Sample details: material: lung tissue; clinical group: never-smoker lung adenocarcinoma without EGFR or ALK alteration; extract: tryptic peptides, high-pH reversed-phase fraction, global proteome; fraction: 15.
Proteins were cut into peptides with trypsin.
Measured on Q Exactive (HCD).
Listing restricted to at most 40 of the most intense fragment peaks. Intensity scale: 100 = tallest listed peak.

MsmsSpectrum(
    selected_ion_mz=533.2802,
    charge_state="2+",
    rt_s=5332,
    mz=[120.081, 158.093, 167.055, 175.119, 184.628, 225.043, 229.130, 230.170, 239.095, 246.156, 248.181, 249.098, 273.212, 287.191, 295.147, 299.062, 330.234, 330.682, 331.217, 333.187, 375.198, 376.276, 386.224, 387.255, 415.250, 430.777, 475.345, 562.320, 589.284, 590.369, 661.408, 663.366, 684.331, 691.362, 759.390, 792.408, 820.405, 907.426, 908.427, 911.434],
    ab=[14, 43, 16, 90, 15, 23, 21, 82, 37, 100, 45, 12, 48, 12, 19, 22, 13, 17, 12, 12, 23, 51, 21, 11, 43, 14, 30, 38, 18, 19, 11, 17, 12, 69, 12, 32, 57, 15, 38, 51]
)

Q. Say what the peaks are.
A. 120.081 = imm F, 158.093 = y1-NH3, 175.119 = y1, 229.130 = y2-NH3, 230.170 = whole tag, 246.156 = y2, 287.191 = b1, 375.198 = y3, 387.255 = a2, 415.250 = b2, 562.320 = b3, 663.366 = a4, 691.362 = b4, 792.408 = a5, 820.405 = b5

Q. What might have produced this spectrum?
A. [TMT6plex]-GQFEEAR
Confidence in the match: confident
Alternatives: n/a

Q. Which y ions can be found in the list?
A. y1, y2 and y3.

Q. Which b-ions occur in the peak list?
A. b1, b2, b3, b4 and b5.

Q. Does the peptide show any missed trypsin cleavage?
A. None were missed.